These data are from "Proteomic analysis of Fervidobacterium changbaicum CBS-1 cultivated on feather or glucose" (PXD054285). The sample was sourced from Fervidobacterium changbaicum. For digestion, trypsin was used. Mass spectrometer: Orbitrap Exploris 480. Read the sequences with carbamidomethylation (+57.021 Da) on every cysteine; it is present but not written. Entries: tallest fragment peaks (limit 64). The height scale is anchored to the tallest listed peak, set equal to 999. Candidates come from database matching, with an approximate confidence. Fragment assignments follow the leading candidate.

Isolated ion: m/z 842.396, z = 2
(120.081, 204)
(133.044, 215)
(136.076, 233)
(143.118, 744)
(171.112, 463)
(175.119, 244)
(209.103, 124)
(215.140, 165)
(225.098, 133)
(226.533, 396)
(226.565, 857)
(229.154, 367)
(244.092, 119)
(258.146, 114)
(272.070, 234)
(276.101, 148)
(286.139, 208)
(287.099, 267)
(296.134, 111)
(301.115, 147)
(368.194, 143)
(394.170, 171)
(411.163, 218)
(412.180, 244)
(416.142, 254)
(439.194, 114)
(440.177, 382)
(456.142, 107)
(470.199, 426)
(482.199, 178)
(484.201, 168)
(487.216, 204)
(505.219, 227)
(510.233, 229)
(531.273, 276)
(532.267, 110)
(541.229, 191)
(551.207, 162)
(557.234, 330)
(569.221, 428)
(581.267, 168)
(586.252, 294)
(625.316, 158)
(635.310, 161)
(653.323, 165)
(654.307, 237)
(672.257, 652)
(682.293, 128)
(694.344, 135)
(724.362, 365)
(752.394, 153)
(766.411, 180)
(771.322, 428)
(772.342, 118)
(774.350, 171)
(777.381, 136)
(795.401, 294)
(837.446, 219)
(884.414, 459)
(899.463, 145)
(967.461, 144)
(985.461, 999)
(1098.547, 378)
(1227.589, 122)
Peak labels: y10 at 985.461, a2 at 143.118, y7 at 672.257, b2 at 171.112, y9 at 884.414, y8 at 771.322, b6-17 at 569.221, y5 at 470.199, b5-17 at 440.177, y11 at 1098.547, y6 at 557.234, b6 at 586.252, DGN internal at 287.099, DGNE internal at 416.142, DSHA internal at 411.163, b3 at 286.139, IT internal at 215.140, GNE internal at 301.115, y10-18 at 967.461, SH internal at 225.098, b7-17 at 682.293, HA internal at 209.103, y12 at 1227.589, y3-18 at 244.092, b5-18 at 439.194, a3 at 258.146, SHA internal at 296.134
Ranked matches:
- GLDGNEITLVDSHAAGD [99%]
Monoisotopic mass: 1682.7748 Da
From protein: Peptidase M55 (CBS1_07985, A0ABX5QTF9)
Residues: 48-64
Taxon: Fervidobacterium changbaicum
Residues the ladder does not order: G1-L2, G4-N5, H13-D17